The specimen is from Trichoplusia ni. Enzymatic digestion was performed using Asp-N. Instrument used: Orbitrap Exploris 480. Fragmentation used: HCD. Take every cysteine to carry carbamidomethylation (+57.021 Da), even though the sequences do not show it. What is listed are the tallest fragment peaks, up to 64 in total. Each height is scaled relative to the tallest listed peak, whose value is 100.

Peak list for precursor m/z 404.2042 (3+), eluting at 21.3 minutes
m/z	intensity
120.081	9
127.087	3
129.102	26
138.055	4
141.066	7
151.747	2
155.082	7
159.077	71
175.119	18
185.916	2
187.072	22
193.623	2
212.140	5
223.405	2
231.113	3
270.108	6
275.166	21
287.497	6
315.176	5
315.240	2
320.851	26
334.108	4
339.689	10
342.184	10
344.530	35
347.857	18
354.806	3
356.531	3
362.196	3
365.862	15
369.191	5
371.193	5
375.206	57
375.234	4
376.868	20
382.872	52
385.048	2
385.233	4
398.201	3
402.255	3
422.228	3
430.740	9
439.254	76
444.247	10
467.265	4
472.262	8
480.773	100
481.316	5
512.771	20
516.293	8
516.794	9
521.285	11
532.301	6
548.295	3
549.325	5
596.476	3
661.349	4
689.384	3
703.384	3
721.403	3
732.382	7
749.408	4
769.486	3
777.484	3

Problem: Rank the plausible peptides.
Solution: DAM[Oxidation]KAEFARR (confidence 0.99)

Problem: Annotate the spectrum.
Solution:
480.773  y8-CH4SO++
439.254  y7++
159.077  a2
375.206  y6++
382.872  prec-CH4SO+++
187.072  b2
275.166  y4++
512.771  y8++
175.119  y1
365.862  y9+++
342.184  y8+++
339.689  y5++
430.740  y7-NH3++
516.794  y9-CH4SO++ 13C
120.081  imm F
516.293  y9-CH4SO++
732.382  y6-NH3
270.108  b3-CH4SO
532.301  y4-NH3
549.325  y4
385.233  y3-NH3
334.108  b3
749.408  y6
661.349  y5-NH3
402.255  y3
398.201  prec-H2O+++
548.295  y9++